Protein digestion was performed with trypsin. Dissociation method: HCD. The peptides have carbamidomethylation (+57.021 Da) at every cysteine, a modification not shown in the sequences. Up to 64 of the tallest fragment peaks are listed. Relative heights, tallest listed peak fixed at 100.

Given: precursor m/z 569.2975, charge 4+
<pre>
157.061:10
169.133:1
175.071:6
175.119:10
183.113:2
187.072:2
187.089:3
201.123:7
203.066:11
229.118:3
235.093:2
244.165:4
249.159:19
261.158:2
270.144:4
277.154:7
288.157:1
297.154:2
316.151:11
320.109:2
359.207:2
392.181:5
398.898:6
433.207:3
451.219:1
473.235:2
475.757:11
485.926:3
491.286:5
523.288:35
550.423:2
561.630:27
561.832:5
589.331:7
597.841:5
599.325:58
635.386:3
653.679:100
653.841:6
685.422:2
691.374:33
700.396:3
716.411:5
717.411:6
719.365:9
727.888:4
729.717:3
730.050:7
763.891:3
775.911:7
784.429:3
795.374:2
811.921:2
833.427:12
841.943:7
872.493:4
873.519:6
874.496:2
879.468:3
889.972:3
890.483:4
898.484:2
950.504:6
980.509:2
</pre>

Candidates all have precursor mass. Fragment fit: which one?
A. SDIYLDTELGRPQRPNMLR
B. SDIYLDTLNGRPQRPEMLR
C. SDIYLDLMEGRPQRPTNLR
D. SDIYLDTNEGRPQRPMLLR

C.

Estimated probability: 99%
Ions assigned: y1 at 175.119, y8++ at 491.286, y10++ at 597.841, y10+++ at 398.898, y12++ at 727.888, y13++ at 784.429, y13+++ at 523.288, y14++ at 841.943, y14+++ at 561.630, y15++ at 898.484, y15+++ at 599.325, y16+++ at 653.679, y17+++ at 691.374, y18+++ at 729.717, b2 at 203.066, b3 at 316.151, y10-NH3++ at 589.331, y13-NH3++ at 775.911, y14-NH3++ at 833.427, y15-NH3++ at 889.972, a2 at 175.071, a3 at 288.157, internal EG at 187.072, internal DI-CO at 201.123, internal DI at 229.118, internal IY-CO at 249.159, internal IY at 277.154, internal DIY at 392.181